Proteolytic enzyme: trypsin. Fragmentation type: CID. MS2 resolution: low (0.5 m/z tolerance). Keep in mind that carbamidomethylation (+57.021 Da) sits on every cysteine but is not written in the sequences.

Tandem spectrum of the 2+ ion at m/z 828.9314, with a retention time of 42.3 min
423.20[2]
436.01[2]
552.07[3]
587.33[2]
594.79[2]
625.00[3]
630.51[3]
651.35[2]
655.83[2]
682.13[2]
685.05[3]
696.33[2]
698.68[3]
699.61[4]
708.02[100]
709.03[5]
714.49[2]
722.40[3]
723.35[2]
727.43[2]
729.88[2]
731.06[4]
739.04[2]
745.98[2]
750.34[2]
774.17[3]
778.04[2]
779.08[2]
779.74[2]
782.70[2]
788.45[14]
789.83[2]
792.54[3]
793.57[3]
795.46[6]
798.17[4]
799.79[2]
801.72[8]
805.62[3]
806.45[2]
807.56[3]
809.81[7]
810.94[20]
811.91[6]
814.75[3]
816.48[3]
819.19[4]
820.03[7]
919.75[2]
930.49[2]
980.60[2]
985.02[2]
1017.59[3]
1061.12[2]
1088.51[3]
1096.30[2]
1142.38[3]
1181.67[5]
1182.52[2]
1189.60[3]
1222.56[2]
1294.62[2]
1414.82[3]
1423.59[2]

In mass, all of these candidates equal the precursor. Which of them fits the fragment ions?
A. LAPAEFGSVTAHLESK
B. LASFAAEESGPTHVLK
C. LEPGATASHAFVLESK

LEPGATASHAFVLESK, choice C.

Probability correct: 99%
Peak labels: y14^2 708.02 | y6 722.40 | y6+i 723.35 | b8 727.43 | y7 793.57 | y9 1017.59 | y10 1088.51 | b12 1181.67 | b12+i 1182.52 | y11 1189.60 | b13 1294.62 | y14 1414.82